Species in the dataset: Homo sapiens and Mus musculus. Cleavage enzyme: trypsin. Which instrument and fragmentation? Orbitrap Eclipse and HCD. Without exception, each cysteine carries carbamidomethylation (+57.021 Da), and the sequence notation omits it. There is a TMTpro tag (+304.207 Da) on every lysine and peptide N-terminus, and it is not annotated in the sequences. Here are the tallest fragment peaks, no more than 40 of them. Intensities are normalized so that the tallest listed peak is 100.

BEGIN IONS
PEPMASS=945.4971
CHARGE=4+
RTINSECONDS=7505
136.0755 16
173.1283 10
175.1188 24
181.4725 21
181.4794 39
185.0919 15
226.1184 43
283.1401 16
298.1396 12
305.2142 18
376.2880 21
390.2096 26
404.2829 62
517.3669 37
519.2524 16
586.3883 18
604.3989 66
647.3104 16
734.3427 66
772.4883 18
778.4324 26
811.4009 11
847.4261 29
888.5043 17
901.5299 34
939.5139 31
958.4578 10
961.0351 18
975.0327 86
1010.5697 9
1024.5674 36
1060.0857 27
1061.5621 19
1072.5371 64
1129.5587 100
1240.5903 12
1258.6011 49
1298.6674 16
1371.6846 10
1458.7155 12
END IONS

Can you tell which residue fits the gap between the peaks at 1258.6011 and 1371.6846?
Taking the difference yields 113.0835, in agreement with leucine or isoleucine (L/I), residue mass 113.0841.

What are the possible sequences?
VLSPAECPQLRPPGAAVATTSLEGPQLSQESQR
P(correct): 99%
Other contenders: none

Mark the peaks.
175.1188 = y1; 390.2096 = y3; 519.2524 = y4; 647.3104 = y5; 734.3427 = y6; 847.4261 = y7; 1072.5371 = y9; 1129.5587 = y10; 1258.6011 = y11; 1371.6846 = y12; 1458.7155 = y13; 404.2829 = b1; 517.3669 = b2; 604.3989 = b3; 772.4883 = b5; 901.5299 = b6; 1061.5621 = b7; 778.4324 = b11++; 939.5139 = b15++; 975.0327 = b16++; 1024.5674 = b17++; 1060.0857 = b18++; 958.4578 = y8-NH3; 1240.5903 = y11-H2O; 586.3883 = b3-H2O; 376.2880 = a1; 185.0919 = int SP; 226.1184 = int PQ; 283.1401 = int GPQ; 298.1396 = int PAE; 305.2142 = cleaved tag